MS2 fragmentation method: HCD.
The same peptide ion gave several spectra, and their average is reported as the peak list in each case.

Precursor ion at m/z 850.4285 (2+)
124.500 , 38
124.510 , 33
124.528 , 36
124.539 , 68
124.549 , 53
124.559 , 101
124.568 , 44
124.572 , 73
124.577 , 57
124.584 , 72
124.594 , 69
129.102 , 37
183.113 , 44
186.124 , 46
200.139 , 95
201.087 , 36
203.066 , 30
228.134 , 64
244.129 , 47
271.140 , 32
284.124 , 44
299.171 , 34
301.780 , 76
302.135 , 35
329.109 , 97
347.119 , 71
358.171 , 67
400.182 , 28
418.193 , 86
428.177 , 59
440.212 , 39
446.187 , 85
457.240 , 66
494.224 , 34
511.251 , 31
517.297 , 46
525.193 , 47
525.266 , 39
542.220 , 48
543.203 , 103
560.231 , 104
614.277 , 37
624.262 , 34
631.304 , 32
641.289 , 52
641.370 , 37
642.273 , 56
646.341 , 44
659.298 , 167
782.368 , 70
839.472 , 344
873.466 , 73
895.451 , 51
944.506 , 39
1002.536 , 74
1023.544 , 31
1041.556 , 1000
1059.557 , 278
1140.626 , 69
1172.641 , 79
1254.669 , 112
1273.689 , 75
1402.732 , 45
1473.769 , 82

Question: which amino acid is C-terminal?
Lysine, i.e. K.

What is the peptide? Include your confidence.
SDSGVNVPAGGIEQELK (0.99)

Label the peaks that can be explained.
129.102 y1-H2O+, 203.066 b2+, 228.134 int GGI, 244.129 int SGV, 271.140 int GVN, 299.171 int AGGI, 329.109 b4-H2O+, 347.119 b4+, 358.171 int SGVN, 418.193 a5+, 428.177 b5-H2O+, 446.187 b5+, 517.297 y4+, 525.266 int PAGGIE, 542.220 b6-H2O+, 543.203 b6-NH3+, 560.231 b6+, 631.304 a7+, 641.289 b7-H2O+, 642.273 b7-NH3+, 646.341 y5+, 659.298 b7+, 873.466 y8+, 944.506 y9+, 1023.544 y10-H2O+, 1041.556 y10+, 1140.626 y11+, 1254.669 y12+

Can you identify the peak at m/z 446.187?
m/z 446.187: b5+, the first 5 residues (SDSGV), charge 1+.